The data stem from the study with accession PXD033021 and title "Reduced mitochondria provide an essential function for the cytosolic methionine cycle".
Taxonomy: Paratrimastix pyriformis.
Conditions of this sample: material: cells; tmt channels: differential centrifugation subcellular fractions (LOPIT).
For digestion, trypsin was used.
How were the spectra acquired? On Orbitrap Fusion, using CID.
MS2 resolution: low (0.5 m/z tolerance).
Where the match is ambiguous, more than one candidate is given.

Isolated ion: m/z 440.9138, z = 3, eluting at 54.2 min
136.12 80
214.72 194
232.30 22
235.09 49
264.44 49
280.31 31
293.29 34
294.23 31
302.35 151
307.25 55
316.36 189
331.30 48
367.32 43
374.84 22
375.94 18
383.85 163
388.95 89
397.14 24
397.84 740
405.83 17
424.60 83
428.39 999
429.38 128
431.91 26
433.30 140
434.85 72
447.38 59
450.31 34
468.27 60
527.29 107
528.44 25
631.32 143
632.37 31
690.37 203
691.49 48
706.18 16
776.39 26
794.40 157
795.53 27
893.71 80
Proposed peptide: [TMT6plex]-HTYYVPVGR
How sure: 99%
Mods: a TMT 6/10/11-plex tag on the N-terminus | Calculated monoisotopic mass: 1319.7189 Da | Intensity explained: 77% | Bond coverage: 6 of 8 | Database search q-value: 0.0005 | Protein's organism: Paratrimastix pyriformis | Neutral mass: 1319.720 Da
Interpreted peaks:
136.12 80 immonium Y
214.72 194 y4++
232.30 22 unassigned
235.09 49 unassigned
264.44 49 y5++
280.31 31 unassigned
293.29 34 unassigned
294.23 31 unassigned
302.35 151 unassigned
307.25 55 unassigned
316.36 189 b3++
331.30 48 y3
367.32 43 b1
374.84 22 unassigned
375.94 18 unassigned
383.85 163 unassigned
388.95 89 b4-H2O++
397.14 24 unassigned
397.84 740 b4++
405.83 17 unassigned
424.60 83 unassigned
428.39 999 y4
429.38 128 y4 13C
431.91 26 unassigned
433.30 140 unassigned
434.85 72 unassigned
447.38 59 b5++
450.31 34 b2-H2O
468.27 60 b2
527.29 107 y5
528.44 25 y5 13C
631.32 143 b3
632.37 31 b3 13C
690.37 203 y6
691.49 48 y6 13C
706.18 16 unassigned
776.39 26 b4-H2O
794.40 157 b4
795.53 27 b4 13C
893.71 80 unassigned